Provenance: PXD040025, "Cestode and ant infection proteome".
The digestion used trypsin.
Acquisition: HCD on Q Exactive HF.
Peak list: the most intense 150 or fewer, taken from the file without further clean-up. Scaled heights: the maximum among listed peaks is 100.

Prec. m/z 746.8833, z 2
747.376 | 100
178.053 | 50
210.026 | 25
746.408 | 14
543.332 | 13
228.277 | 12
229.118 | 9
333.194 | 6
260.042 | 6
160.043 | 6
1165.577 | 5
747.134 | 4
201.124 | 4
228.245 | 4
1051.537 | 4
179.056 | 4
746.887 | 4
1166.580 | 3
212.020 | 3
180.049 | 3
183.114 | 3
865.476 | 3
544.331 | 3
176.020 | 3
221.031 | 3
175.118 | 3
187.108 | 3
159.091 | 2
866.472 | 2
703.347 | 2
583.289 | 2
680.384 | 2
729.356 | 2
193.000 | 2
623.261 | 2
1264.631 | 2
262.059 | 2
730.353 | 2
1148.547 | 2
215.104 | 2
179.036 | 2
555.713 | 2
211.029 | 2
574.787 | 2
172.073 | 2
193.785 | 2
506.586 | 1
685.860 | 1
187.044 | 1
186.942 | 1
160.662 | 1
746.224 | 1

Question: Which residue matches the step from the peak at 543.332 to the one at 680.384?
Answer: gap=137.052; residue=histidine (H); residue mass=137.059

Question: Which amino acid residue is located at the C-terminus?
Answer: Lysine, i.e. K.

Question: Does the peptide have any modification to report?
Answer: No modifications to list.

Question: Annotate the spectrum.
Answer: {"159.091": "W immonium", "201.124": "a2", "229.118": "b2", "333.194": "y2", "543.332": "y4", "544.331": "y4 isotope", "574.787": "y10-17^2+", "583.289": "y10^2+", "680.384": "y5", "865.476": "y7", "866.472": "y7 isotope", "1051.537": "y9", "1148.547": "y10-17", "1165.577": "y10", "1166.580": "y10 isotope", "1264.631": "y11"}

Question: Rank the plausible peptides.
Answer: IDVNGENAHPLWK
Confidence in the match: firm

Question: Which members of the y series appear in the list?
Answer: y2, y4, y5, y7, y9, y10 and y11.

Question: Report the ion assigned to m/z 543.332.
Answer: mz=543.332; ion=y4; description=the last 4 residues (PLWK), charge 1+

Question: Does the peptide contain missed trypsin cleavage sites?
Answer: No site was missed.

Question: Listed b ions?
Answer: b2.